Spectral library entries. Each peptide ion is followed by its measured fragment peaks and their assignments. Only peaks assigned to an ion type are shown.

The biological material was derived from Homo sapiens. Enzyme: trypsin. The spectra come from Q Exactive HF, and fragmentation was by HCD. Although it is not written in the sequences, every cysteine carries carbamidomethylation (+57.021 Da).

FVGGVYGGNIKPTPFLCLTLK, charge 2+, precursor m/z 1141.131
219.15 18 a2
247.14 10 b2
260.20 11 y2
361.19 26 b4
361.25 17 y3
432.26 20 a5
460.26 14 b5
474.33 8 y4
595.33 9 b12²⁺
634.36 16 y5
747.45 8 y6
815.44 11 b16-H2O²⁺
834.38 10 b9-NH3
851.41 11 b9
911.50 22 y16²⁺
947.47 10 b10-NH3
964.49 20 b10
973.56 8 y8-H2O
991.57 29 y8
1018.06 24 y19²⁺
1132.13 10 prec-H2O²⁺
1132.62 17 prec-NH3²⁺
1171.66 13 y10-H2O
1189.67 100 y10
1290.67 10 b13
1317.76 46 y11
1430.86 9 y12
1601.90 10 y14
1658.94 24 y15
1822.01 23 y16
Reliability: 0.99